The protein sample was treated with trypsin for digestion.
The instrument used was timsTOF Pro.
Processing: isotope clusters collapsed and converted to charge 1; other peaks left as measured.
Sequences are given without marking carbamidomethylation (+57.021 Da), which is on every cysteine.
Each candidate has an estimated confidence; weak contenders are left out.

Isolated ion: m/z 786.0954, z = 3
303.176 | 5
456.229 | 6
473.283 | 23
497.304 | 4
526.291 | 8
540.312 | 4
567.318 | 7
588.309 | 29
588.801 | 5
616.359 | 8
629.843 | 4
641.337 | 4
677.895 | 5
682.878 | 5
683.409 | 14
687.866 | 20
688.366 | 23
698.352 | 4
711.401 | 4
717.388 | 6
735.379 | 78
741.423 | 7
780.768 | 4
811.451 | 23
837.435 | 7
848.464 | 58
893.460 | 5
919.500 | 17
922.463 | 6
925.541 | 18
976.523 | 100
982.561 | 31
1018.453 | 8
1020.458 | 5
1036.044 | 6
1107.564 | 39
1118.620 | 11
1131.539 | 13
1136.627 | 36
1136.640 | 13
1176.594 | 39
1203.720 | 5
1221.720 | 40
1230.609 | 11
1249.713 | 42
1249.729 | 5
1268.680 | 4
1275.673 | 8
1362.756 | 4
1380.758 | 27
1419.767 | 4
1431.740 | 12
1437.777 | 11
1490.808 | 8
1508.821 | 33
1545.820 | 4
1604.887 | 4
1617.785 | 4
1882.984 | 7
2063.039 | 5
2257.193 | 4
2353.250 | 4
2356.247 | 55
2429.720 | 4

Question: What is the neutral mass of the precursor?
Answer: Neutral mass = 3 × (m/z − 1.00728) = 2355.264 Da.

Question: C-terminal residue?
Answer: R (arginine).

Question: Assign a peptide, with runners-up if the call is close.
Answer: TGKPLSVELGPGIMGAIFDGIQR 99%

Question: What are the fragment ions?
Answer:
y2 303.176
y4 473.283
y5 588.309
y6 735.379
y7 848.464
y8 919.500
y9 976.523
y10 1107.564
y13²⁺ 687.866
y14 1431.740
y16²⁺ 837.435
b5 497.304
b7 683.409
b9 925.541
b10 982.561
b11²⁺ 540.312
b12 1136.627
b13 1249.713
b14 1380.758
b15 1437.777
b16 1508.821
b17²⁺ 811.451
b6-NH3 567.318
b12-H2O 1118.620
b13-H2O²⁺ 616.359
b14-H2O 1362.756
b15-H2O 1419.767
b16-H2O 1490.808
b17-NH3 1604.887
a13 1221.720
PGIMG internal 456.229
PLSVE internal 526.291
y13²⁺ M+1 688.366

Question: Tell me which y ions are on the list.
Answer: y2, y4, y5, y6, y7, y8, y9, y10, y13, y14 and y16.

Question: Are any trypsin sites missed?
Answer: None present.

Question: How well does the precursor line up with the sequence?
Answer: The expected m/z is 786.0946, making the error +1.0 ppm.

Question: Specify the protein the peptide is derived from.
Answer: V-type proton ATPase catalytic subunit A (ATP6V1A, P38606), residues 82 to 104.